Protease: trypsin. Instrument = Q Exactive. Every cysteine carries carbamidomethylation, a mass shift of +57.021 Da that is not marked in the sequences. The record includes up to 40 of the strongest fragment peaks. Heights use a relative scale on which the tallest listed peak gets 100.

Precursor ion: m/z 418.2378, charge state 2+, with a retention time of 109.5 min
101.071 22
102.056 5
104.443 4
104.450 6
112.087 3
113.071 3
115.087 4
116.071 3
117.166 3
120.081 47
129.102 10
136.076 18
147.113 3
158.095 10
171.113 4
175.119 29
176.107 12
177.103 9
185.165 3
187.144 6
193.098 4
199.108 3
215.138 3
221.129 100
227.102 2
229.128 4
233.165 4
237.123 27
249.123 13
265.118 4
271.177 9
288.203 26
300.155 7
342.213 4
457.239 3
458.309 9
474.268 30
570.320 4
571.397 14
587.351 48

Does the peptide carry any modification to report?
No, nothing to report.

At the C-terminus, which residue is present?
Arginine [R].

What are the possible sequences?
TFIGELR
Match probability: 0.99
Competing matches: none

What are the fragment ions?
175.119 (y(1) +R); 288.203 (y(2) +L); 474.268 (y(4) +GE); 587.351 (y(5) +I); 249.123 (b(2) +TF); 158.095 (y(1)-17); 271.177 (y(2)-17); 457.239 (y(4)-17); 229.128 (y(4)-17^2); 570.320 (y(5)-17); 221.129 (a(2)); 171.113 (int IG); 300.155 (int IGE); 102.056 (immonium E); 112.087 (immonium R-17); 120.081 (immonium F)